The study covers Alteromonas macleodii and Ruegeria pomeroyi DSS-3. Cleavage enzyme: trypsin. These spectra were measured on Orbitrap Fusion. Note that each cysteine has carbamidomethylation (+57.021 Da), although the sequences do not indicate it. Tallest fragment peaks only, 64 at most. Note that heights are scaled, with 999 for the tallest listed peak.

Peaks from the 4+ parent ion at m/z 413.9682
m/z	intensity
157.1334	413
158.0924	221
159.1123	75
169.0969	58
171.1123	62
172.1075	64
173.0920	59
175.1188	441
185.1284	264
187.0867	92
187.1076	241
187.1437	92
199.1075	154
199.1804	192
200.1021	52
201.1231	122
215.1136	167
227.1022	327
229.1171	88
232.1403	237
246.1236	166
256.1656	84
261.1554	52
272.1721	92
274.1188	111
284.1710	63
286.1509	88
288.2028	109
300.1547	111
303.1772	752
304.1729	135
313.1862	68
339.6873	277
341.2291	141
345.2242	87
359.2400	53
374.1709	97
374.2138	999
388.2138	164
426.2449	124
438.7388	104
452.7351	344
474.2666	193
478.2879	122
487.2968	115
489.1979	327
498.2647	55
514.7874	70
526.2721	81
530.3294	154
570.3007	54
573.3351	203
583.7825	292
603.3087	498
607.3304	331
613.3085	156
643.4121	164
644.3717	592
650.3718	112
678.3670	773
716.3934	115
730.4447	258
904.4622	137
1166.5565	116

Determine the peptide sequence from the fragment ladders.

The precursor's neutral mass is 1651.844 Da, given m/z 413.9682 and charge 4+.

y series, C-terminal end first, starting from the mass of water plus a proton (19.018):
y1 175.1188: +156.1010 = R
y2 232.1403: +57.0215 = G
y3 303.1772: +71.0369 = A
y4 374.2138: +71.0366 = A
y5 487.2968: +113.0830 = L/I
The last y ion falls 1165.55 short of MH+, which corresponds to an unread stretch

b-ion ladder, read starting at the N-terminus, from a single proton (1.007):
b2 185.1284: +184.1211 = maybe A + L/I; order not shown
b3 341.2291: +156.1007 = R
b4 478.2879: +137.0588 = H
b5 607.3304: +129.0425 = E
b6 678.3670: +71.0366 = A
b8 904.4622: +226.0952 = maybe E + P; order not shown
b10 1166.5565: +262.0943 = maybe D + F, or M + M; order not shown

These singly charged ions give only part of the sequence: [gap 184.1211]RHEA[gap 226.0952][gap 262.0943]LAAGR. L stands for leucine or isoleucine, which have the same mass.

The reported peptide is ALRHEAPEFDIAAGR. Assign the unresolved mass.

- AL: calculated 184.121, observed 184.1211
- PE: calculated 226.095, observed 226.0952
- FD: calculated 262.095, observed 262.0943
Total: 1651.843 Da calculated, 1651.844 Da from the precursor.

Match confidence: 99%
What each peak is: 157.1334 (a2+), 158.0924 (y1-NH3+), 169.0969 (internal AP), 175.1188 (y1+), 185.1284 (b2+), 199.1075 (internal PE-CO), 200.1021 (internal AAG), 201.1231 (internal DI-CO), 215.1136 (y2-NH3+), 227.1022 (internal PE), 229.1171 (internal DI), 232.1403 (y2+), 256.1656 (internal IAA), 286.1509 (y3-NH3+), 300.1547 (internal DIA), 303.1772 (y3+), 313.1862 (internal IAAG), 339.6873 (b6++), 341.2291 (b3+), 374.1709 (internal PEF), 374.2138 (y4+), 388.2138 (b7++), 452.7351 (b8++), 478.2879 (b4+), 487.2968 (y5+), 489.1979 (internal PEFD), 526.2721 (b9++), 583.7825 (b10++), 607.3304 (b5+), 650.3718 (a6+), 678.3670 (b6+), 904.4622 (b8+), 1166.5565 (b10+)